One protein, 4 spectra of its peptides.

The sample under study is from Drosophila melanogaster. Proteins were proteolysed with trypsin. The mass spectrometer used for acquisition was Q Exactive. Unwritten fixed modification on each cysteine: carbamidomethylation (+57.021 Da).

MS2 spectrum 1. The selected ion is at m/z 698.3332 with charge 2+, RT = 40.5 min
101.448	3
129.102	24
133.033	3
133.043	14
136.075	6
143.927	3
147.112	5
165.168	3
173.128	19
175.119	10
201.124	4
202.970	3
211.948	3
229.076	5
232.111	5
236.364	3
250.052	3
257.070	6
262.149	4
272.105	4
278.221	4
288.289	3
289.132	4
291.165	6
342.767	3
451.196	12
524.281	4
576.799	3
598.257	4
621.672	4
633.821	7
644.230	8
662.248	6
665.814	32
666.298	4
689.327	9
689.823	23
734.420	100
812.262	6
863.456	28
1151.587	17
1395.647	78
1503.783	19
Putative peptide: EDCKEPLYVSR
Estimated confidence: 0.99
Annotated peaks: imm C(cam) at 133.043 | imm Y at 136.075 | y1 at 175.119 | y2 at 262.149 | CK internal at 289.132 | y4 at 524.281 | y10^2 at 633.821 | b5-H2O at 644.230 | b5 at 662.248 | parent-H2O^2 at 689.327 | parent-NH3^2 at 689.823 | y6 at 734.420 | y7 at 863.456 | y9 at 1151.587 | parent at 1395.647

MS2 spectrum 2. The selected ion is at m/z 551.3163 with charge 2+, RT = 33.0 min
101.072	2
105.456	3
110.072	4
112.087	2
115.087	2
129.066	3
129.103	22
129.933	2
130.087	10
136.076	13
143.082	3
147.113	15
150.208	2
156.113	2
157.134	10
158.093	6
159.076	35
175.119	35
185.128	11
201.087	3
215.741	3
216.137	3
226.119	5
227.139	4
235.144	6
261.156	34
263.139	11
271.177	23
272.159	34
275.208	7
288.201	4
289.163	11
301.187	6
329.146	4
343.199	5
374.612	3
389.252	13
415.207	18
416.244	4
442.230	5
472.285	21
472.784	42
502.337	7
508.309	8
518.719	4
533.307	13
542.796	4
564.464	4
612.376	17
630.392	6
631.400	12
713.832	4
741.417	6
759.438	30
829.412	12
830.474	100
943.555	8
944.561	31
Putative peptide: SAIAEQLNKK
Estimated confidence: 0.99
Annotated peaks: imm Q at 101.072 | y1-H2O at 129.103 | y1-NH3 at 130.087 | y1 at 147.113 | AI-CO internal at 157.134 | b2 at 159.076 | AI internal at 185.128 | AE internal at 201.087 | b3 at 272.159 | y2 at 275.208 | AEQ internal at 329.146 | b4 at 343.199 | y3 at 389.252 | IAEQ internal at 442.230 | y8^2 at 472.285 | y4 at 502.337 | y5 at 630.392 | y6-H2O at 741.417 | y6 at 759.438 | y7 at 830.474 | y8 at 943.555

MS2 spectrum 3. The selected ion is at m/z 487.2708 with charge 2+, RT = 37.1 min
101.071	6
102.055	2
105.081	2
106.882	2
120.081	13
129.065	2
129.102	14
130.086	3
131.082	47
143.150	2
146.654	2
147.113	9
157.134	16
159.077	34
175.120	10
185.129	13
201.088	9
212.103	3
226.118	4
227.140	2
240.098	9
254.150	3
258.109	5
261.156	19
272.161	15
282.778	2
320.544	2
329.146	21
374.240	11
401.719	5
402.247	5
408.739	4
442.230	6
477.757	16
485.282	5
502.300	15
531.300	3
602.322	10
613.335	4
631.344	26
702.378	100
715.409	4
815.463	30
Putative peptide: SAIAEQLNK
Estimated confidence: 0.99
Annotated peaks: imm Q at 101.071 | imm E at 102.055 | y1-H2O at 129.102 | y1-NH3 at 130.086 | a2 at 131.082 | y1 at 147.113 | AI-CO internal at 157.134 | b2 at 159.077 | AI internal at 185.129 | AE internal at 201.088 | EQ-H2O internal at 240.098 | b3-H2O at 254.150 | EQ internal at 258.109 | y2 at 261.156 | b3 at 272.161 | AEQ internal at 329.146 | y3 at 374.240 | IAEQ internal at 442.230 | y4 at 502.300 | y5-H2O at 613.335 | y5 at 631.344 | y6 at 702.378 | y7 at 815.463

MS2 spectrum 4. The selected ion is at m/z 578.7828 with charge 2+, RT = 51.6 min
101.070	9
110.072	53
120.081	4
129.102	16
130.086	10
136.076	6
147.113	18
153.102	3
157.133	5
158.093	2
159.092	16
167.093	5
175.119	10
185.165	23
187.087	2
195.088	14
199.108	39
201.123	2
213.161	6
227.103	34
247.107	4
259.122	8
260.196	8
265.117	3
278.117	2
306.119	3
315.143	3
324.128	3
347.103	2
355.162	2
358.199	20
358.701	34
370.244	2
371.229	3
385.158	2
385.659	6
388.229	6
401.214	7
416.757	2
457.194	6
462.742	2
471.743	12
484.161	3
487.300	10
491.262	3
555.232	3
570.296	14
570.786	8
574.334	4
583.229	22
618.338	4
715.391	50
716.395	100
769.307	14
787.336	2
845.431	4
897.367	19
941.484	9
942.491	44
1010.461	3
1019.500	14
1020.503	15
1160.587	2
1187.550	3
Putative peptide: HGECVWQIK
Estimated confidence: 0.99
Annotated peaks: imm Q at 101.070 | imm H at 110.072 | y1-H2O at 129.102 | y1-NH3 at 130.086 | y1 at 147.113 | imm W at 159.092 | a2 at 167.093 | b2 at 195.088 | y2 at 260.196 | b3-H2O at 306.119 | b3 at 324.128 | GEC internal at 347.103 | y3-H2O at 370.244 | y3-NH3 at 371.229 | b6^2 at 385.158 | b4 at 484.161 | a5 at 555.232 | y4 at 574.334 | b5 at 583.229 | b6 at 769.307 | b7 at 897.367 | y8 at 1019.500 | y8 M+1 at 1020.503
Apparently also in the isolation window: IVPEPMVVNR [z=2] - y1 at 175.119 | b2 at 213.161 | y3 at 388.229 | y4 at 487.300 | y5 at 618.338 | y6 at 715.391 | y8 at 941.484

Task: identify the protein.
Uncharacterized protein, isoform B (Dmel\CG9313, A0A0B4LG18).

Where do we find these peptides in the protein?
SAIAEQLNK (296-304), SAIAEQLNKK (296-305), EDCKEPLYVSR (443-453), HGECVWQIK (459-467).

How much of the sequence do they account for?
Together they cover 30 out of 740 residues (4%).